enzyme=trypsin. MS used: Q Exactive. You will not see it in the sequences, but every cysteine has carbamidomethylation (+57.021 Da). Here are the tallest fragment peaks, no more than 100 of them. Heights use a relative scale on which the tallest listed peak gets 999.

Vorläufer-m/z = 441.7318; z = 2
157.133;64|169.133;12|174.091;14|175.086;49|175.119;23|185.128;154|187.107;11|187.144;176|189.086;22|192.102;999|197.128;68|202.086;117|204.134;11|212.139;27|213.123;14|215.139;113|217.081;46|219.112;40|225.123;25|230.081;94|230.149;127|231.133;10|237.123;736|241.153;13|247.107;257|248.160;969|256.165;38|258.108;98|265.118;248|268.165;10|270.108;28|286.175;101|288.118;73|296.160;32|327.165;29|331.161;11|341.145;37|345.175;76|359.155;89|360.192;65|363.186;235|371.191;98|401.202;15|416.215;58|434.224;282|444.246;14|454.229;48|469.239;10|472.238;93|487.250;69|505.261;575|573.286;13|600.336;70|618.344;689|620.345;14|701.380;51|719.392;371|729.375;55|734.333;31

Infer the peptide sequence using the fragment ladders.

Precursor record: m/z 441.7318 | charge 2+ | neutral mass 881.449 Da.

For the y series, read from the C-terminus and start from water plus a proton (19.018):
y2 248.160: +229.142 = a gap (could be K + T, in either order)
y3 363.186: +115.026 = D
y4 434.224: +71.038 = A
y5 505.261: +71.037 = A
y6 618.344: +113.083 = L/I
y7 719.392: +101.048 = T
Remaining mass between the last y ion and MH+: 163.06 = Y

That gives YTLAAD[229.142 Da]; these steps do not settle the rest. Any L could be I.

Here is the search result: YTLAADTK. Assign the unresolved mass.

229.142 Da is TK, whose residues add up to 229.143.
Calculated mass 881.449 Da; observed 881.449 Da.

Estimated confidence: secure
Identified fragments: 157.13 = internal LA-CO | 185.13 = internal LA | 187.14 = internal TL-CO | 189.09 = internal DT-CO | 197.13 = internal TL-H2O | 215.14 = internal TL | 217.08 = internal DT | 230.15 = y2-H2O | 231.13 = y2-NH3 | 237.12 = a2 | 247.11 = b2-H2O | 248.16 = y2 | 256.17 = internal LAA | 258.11 = internal AAD | 265.12 = b2 | 268.17 = internal TLA-H2O | 270.11 = internal ADT-H2O | 286.18 = internal TLA | 288.12 = internal ADT | 345.18 = y3-H2O | 359.16 = internal AADT | 360.19 = b3-H2O | 363.19 = y3 | 371.19 = internal LAAD | 416.22 = y4-H2O | 434.22 = y4 | 487.25 = y5-H2O | 505.26 = y5 | 600.34 = y6-H2O | 618.34 = y6 | 701.38 = y7-H2O | 719.39 = y7